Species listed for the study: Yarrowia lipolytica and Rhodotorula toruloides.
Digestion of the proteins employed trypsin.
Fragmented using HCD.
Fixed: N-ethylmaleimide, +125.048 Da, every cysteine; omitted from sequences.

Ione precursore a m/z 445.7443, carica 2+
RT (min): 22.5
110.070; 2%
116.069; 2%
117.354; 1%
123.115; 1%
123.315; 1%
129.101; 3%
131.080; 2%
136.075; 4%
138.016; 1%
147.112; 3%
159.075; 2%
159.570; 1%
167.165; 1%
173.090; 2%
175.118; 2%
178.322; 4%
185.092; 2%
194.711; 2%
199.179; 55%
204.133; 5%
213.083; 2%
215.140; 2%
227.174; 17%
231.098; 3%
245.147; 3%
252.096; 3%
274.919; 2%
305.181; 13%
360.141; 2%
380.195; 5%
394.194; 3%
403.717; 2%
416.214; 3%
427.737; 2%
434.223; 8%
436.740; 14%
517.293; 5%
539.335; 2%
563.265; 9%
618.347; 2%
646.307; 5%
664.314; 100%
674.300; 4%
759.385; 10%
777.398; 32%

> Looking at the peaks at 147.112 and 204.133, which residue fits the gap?
It works out to 57.021, which fits glycine (G) (residue mass 57.021).

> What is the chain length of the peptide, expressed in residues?
It contains 8 residues.

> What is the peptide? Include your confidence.
ILTEETGK (secure, 99%)

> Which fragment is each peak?
664.314	y6
199.179	a2
777.398	y7
227.174	b2
436.740	prec-H2O(2+)
305.181	y3
759.385	y7-H2O
563.265	y5
434.223	y4
380.195	y7-H2O(2+)
204.133	y2
646.307	y6-H2O
129.101	y1-H2O
416.214	y4-H2O
147.112	y1
231.098	internal TE
360.141	internal TEE
159.075	internal TG
131.080	internal TG-CO
215.140	internal LT

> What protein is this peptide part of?
RHTO0S02e03532g1_1 (RHTO0S_02e03532g, A0A061AG50, Rhodotorula toruloides), residues 429 to 436; it is shared, with other genes numbering 2.

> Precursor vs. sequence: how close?
The computed m/z is 445.7451; the error is therefore -1.8 ppm.

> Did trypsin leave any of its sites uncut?
Missed cleavages: none.